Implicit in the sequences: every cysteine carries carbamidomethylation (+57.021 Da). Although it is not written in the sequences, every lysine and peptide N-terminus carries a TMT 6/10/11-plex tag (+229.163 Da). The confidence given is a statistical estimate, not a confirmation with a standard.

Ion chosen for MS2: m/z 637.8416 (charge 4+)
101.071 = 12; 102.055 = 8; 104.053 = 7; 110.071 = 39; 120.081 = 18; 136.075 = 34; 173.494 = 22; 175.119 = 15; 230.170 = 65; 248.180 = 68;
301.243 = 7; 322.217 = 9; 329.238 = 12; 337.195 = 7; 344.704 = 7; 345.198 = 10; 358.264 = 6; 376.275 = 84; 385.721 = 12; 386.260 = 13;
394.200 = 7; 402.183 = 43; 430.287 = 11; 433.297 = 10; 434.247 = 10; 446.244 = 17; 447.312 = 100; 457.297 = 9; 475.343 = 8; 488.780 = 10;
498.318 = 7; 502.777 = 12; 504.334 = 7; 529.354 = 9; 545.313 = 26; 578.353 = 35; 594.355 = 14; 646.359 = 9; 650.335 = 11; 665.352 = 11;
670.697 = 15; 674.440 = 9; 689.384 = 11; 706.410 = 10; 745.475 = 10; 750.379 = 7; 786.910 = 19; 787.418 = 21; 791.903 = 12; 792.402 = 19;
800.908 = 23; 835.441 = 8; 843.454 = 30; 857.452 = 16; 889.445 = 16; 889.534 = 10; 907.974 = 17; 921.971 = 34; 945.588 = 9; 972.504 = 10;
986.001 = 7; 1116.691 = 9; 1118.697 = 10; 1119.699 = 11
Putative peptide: DTVTQDNGIRPSSLEQMAK 99%
Molecular formula: C101[13C]8H184N28[15N]2O37S | Theoretical neutral mass: 2547.3368 Da | Matched intensity: 47% | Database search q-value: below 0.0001 | Protein: Trifunctional enzyme subunit beta, mitochondrial (HADHB, A0A8D1ME30) | Residues: 310-328 | Organism: Sus scrofa
Ions assigned:
  447.312 y_2
  376.275 y_1
  230.170 intact tag
  578.353 y_3
  921.971 b_15^2+
  545.313 b_3
  800.908 b_13^2+
  792.402 b_13-17^2+
  446.244 b_2
  857.452 b_14^2+
  889.445 b_6
  791.903 b_13-18^2+
  101.071 immonium Q
  430.287 y_2-17
  665.352 b_10^2+
  689.384 y_4-17
  706.410 y_4
  345.198 b_1
  646.359 b_4
  102.055 immonium E
  986.001 b_16^2+
  104.053 immonium M
  358.264 y_1-18

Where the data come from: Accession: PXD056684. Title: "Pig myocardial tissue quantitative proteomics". Organism(s): Sus scrofa domesticus. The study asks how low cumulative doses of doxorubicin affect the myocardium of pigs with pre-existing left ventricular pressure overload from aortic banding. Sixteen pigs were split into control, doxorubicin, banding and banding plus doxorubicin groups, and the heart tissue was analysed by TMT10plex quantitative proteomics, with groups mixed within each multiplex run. Sample conditions: strain: Large White; material: myocardial tissue. enzyme=trypsin. Acquisition details: instrument Orbitrap Fusion, fragmentation HCD.